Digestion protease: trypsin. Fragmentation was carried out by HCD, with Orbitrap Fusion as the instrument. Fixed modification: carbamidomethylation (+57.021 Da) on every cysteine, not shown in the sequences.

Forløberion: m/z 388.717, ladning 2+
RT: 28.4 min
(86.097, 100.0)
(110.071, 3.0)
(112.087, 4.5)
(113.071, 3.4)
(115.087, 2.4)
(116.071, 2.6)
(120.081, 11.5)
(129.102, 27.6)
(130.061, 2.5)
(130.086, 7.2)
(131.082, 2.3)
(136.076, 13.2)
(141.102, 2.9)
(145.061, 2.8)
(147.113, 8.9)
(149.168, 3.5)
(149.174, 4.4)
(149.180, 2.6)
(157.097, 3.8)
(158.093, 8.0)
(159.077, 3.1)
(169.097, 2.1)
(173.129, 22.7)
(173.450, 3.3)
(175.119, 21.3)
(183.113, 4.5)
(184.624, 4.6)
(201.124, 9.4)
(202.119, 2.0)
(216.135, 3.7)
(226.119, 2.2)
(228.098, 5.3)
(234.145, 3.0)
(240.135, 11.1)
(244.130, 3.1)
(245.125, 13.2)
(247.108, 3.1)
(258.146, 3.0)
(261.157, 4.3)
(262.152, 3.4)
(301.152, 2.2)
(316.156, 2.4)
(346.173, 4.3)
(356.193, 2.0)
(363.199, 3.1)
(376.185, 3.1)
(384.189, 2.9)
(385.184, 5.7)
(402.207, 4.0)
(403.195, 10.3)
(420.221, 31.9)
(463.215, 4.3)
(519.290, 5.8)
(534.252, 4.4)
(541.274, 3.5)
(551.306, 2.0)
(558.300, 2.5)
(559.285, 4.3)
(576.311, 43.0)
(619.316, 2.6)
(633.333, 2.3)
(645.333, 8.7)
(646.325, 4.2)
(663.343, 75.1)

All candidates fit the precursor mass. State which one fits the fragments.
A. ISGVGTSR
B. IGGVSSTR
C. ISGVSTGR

A fits best.

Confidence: very high
Interpreted peaks:
y1 +R	175.119
y2 +S	262.152
y3 +T	363.199
y4 +G	420.221
y5 +V	519.290
y6 +G	576.311
y7 +S	663.343
b2 +IS	201.124
b3 +G	258.146
y1-NH3	158.093
y2-NH3	245.125
y3-NH3	346.173
y4-H2O	402.207
y4-NH3	403.195
y6-H2O	558.300
y6-NH3	559.285
y7-H2O	645.333
b2-H2O	183.113
b3-H2O	240.135
a2	173.129
int. GV-CO	129.102
int. GT-CO	131.082
int. SG	145.061
int. GV	157.097
int. GT	159.077
int. SGV-H2O	226.119
int. SGV	244.130
int. SGVG	301.152
imm(L/I)	86.097
imm(R-NH3)	112.087